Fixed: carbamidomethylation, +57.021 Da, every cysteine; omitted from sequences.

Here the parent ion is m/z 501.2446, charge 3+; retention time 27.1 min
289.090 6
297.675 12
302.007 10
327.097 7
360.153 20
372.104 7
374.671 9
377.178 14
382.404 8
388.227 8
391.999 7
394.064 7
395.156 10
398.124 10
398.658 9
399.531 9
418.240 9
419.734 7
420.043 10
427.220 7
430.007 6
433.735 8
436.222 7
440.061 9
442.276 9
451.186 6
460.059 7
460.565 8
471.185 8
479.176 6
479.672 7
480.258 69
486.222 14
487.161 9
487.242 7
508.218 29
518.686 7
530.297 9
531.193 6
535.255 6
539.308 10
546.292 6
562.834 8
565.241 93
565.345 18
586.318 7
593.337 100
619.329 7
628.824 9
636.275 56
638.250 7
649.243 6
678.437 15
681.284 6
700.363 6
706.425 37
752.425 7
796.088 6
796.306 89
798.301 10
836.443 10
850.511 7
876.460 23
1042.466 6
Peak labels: y3+ = 377.178, y4+ = 508.218, y5+ = 565.241, y6+ = 636.275, y7+ = 796.306, y7++ = 398.658, b4+ = 480.258, b5+ = 593.337, b6+ = 706.425, b7++ = 433.735, y3-NH3+ = 360.153, a5+ = 565.345
Best hit: PRPELICAGMSDR, probability 99%
Modifications: only the fixed ones | Elemental formula: C61H104N20O20S2 | Theoretical neutral mass: 1500.7177 Da | Bond coverage: 7 of 12 | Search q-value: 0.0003 | Protein's organism: Caulobacter vibrioides | Observed mass: 1500.712 Da

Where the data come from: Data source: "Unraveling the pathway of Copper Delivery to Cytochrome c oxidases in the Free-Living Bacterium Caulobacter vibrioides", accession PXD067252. The biological material was derived from Caulobacter vibrioides NA1000. Conditions of this sample: strain: NA1000; material: whole cells. The proteins were cleaved with trypsin. Instrument = timsTOF Pro.